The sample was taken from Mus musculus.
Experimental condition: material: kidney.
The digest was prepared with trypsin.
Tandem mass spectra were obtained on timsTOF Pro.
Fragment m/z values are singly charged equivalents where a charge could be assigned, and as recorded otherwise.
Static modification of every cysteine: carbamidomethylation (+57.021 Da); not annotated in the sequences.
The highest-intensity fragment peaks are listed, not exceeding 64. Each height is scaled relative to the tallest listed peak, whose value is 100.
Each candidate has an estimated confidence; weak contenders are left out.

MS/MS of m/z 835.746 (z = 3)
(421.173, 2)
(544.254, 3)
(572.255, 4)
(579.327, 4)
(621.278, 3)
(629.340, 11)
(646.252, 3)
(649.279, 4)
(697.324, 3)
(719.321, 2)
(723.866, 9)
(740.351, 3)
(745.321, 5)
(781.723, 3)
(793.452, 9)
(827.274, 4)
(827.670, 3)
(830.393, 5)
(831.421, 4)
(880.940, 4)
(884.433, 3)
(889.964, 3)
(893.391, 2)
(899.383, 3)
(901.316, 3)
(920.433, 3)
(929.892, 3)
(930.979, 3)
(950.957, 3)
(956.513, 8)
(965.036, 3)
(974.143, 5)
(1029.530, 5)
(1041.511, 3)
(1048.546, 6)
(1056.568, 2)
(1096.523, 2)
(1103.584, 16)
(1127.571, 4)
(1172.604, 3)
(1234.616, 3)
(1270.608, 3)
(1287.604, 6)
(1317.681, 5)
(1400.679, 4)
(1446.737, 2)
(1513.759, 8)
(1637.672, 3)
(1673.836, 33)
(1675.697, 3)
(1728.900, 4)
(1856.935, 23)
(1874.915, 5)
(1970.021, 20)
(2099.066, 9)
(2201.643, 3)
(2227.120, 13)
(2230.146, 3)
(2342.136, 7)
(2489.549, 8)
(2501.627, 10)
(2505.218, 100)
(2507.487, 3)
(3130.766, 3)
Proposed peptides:
  YDEGAIEK[hydroxyisobutyryl]LLCSGVIEQHETK, 0.40
  anything else, 0.60
Measured neutral mass: 2504.216 Da
Matched peaks: 2505.218 prec; 1856.935 y15; 1970.021 y16; 2227.120 y19; 1513.759 y13; 2342.136 y20; 1287.604 y11; 1400.679 y12; 649.279 b6; 1127.571 y10; 884.433 y7